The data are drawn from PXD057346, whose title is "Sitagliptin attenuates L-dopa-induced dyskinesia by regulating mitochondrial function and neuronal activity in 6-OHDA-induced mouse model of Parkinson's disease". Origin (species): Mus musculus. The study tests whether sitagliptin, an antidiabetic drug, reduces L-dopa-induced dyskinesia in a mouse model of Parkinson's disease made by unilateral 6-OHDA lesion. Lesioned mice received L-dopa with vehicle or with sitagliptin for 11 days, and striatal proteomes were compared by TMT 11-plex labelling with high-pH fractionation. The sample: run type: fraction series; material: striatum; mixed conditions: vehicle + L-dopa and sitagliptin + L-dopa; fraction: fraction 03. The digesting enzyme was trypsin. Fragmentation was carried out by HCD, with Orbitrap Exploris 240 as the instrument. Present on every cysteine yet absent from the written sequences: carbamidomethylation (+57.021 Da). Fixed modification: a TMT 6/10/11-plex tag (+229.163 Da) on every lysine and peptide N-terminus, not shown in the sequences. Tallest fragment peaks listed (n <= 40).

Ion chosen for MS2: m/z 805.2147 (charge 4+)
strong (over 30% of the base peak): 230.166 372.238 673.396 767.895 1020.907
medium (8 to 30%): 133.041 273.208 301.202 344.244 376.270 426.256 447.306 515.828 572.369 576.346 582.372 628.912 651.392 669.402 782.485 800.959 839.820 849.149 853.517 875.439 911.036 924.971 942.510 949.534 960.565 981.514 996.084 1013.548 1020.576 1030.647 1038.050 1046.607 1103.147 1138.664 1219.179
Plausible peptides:
1. AAPLSLCALTAVDQSVLLLKPEAK and a sodium ion in place of a proton (+21.982 Da), position not fixed by the fragments (confidence 0.90)
Protein: Pregnancy zone protein (Pzp, Q61838)
Organism: Mus musculus
Peak labels: imm C(cam) = 133.041; intact tag = 230.166; a1 = 273.208; b1 = 301.202; a2 = 344.244; b2 = 372.238; y1 = 376.270; y2 = 447.306; y5++ = 515.828; y6++ = 572.369; y3 = 576.346; b4 = 582.372; y7++ = 628.912; b5-H2O = 651.392; b5 = 669.402; y4 = 673.396; b6 = 782.485; p-NH3++++ = 800.959; y12++ = 911.036; b7 = 942.510; y22+++ = 949.534; y13++ = 960.565; y14++ = 996.084; b8 = 1013.548; y5 = 1030.647; y15++ = 1046.607; y16++ = 1103.147; y17++ = 1138.664